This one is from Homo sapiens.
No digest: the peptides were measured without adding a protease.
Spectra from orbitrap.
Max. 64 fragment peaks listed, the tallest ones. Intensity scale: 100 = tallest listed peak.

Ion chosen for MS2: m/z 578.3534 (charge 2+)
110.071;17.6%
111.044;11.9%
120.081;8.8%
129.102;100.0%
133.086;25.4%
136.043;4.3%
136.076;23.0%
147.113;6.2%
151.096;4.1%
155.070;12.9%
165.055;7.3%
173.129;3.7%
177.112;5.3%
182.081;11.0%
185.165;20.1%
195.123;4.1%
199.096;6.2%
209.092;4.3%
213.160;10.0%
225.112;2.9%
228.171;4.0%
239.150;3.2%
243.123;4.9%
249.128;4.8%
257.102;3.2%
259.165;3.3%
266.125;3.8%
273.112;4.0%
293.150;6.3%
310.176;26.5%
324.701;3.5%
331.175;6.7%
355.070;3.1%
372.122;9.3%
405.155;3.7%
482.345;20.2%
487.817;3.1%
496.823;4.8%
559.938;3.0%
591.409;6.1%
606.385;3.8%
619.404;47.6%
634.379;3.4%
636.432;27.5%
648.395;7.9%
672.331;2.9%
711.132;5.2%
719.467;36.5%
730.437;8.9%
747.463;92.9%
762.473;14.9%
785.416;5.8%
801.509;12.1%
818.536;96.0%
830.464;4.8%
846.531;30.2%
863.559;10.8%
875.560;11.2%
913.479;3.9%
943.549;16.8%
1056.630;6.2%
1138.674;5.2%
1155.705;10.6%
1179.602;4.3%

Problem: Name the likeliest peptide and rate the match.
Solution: VLIRHQVKY (99%)

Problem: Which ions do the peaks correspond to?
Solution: {"immonium H": 110.07, "immonium Y": 136.08, "y(1)": 182.08, "a(2)": 185.17, "b(2)": 213.16, "y(2)-17": 293.15, "y(2)": 310.18, "b(4)": 482.35, "b(8)(2+)": 487.82, "a(5)": 591.41, "b(5)": 619.40, "a(6)": 719.47, "b(6)-17": 730.44, "b(6)": 747.46, "a(7)": 818.54, "y(6)": 830.46, "b(7)": 846.53, "y(7)": 943.55, "y(8)": 1056.63, "p": 1155.71}

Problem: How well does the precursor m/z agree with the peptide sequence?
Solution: The expected m/z is 578.3535, making the error -0.1 ppm.